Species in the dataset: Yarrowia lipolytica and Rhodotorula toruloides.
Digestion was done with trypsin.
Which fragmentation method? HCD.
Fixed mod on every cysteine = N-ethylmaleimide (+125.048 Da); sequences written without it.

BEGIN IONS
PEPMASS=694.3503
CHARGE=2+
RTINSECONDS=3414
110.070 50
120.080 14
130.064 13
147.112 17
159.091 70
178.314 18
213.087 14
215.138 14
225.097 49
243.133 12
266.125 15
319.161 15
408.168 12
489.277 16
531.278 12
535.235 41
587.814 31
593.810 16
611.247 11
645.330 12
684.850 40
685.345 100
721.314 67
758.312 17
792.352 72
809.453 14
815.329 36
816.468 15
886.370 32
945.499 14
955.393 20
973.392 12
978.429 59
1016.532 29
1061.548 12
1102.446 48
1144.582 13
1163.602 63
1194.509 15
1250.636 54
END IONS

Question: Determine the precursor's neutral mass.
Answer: First m/z − 1.00728, then × 2: 1386.686 Da.

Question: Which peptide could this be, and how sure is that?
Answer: HSFAEVIDQVSR
P(correct): 0.99
Competing matches: none found

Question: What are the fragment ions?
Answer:
- 110.070: imm. H
- 120.080: imm. F
- 225.097: b(2)
- 489.277: y(4)
- 685.345: parent-18^2
- 945.499: y(8)
- 1016.532: y(9)
- 1163.602: y(10)
- 1250.636: y(11)
Further peaks fit a co-eluting peptide: HQEESFGASEWAWSEGDK [z=3] - y(1) 147.112, b(2) 266.125, y(3) 319.161, y(5) 535.235, y(6) 721.314, b(6) 758.312, y(7) 792.352, b(7) 815.329, b(8) 886.370, y(8) 978.429, b(10) 1102.446, y(10) 1194.509